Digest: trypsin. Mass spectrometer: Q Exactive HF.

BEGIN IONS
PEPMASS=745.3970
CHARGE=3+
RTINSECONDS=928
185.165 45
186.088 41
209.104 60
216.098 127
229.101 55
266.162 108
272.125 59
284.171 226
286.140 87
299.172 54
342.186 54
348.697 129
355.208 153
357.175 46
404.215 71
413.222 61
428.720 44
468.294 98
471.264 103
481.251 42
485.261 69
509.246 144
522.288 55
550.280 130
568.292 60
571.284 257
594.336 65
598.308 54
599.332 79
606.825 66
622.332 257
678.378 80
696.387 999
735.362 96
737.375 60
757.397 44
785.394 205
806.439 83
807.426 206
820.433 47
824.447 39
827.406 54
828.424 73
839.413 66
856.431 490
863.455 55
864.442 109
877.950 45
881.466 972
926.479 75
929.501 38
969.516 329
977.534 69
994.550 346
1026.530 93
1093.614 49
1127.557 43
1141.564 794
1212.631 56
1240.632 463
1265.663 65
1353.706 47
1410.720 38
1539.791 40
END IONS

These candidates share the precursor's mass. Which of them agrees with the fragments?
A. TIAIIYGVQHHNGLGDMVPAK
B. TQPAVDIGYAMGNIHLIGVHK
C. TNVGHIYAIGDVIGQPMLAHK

It's C: TNVGHIYAIGDVIGQPMLAHK.

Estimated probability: 99%
Peaks accounted for: 284.171 = y2, 355.208 = y3, 468.294 = y4, 599.332 = y5, 696.387 = y6, 348.697 = y6^2+, 824.447 = y7, 881.466 = y8, 994.550 = y9, 1093.614 = y10, 1265.663 = y12, 216.098 = b2, 509.246 = b5, 622.332 = b6, 785.394 = b7, 856.431 = b8, 428.720 = b8^2+, 969.516 = b9, 485.261 = b9^2+, 1026.530 = b10, 1141.564 = b11, 571.284 = b11^2+, 1240.632 = b12, 1353.706 = b13, 266.162 = y2-H2O, 404.215 = y7-NH3^2+, 864.442 = y8-NH3, 481.251 = a5, 594.336 = a6, 757.397 = a7, 1212.631 = a12, 186.088 = GQ internal, 209.104 = AH internal, 229.101 = PM internal, 272.125 = GDV internal, 286.140 = IGD internal, 299.172 = IGQ internal, 342.186 = PML internal, 357.175 = AIGD internal, 413.222 = PMLA internal, 550.280 = PMLAH internal